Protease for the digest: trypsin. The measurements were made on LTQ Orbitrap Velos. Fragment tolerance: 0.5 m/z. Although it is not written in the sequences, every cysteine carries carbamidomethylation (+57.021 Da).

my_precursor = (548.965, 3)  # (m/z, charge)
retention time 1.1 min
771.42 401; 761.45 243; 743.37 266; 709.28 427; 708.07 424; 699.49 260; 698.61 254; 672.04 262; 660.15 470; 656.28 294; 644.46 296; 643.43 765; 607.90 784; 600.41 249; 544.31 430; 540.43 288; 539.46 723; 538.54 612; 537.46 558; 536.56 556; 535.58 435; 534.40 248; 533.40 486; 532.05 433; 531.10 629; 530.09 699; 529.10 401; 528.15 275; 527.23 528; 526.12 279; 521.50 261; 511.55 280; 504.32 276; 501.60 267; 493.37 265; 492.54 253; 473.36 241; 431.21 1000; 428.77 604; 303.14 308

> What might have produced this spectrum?
TEQSTLTLQVLQQR (99%)

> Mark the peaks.
* 303.14 = y_2
* 431.21 = y_3
* 493.37 = y_8++
* 501.60 = b_9++
* 544.31 = y_4
* 600.41 = y_10++
* 607.90 = b_11++
* 643.43 = y_5
* 644.46 = y_5 isotope
* 672.04 = b_12++
* 708.07 = y_12++
* 743.37 = b_7-H2O
* 761.45 = b_7
* 771.42 = y_6

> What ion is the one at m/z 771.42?
m/z 771.42 is assigned as y_6, that is, the last 6 residues (QVLQQR), charge 1+.

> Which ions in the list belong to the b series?
b7, b9, b11 and b12.

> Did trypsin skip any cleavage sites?
No site was missed.

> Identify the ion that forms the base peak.
The peak at m/z 431.21 is the ion y_3, which here means the last 3 residues (QQR), charge 1+.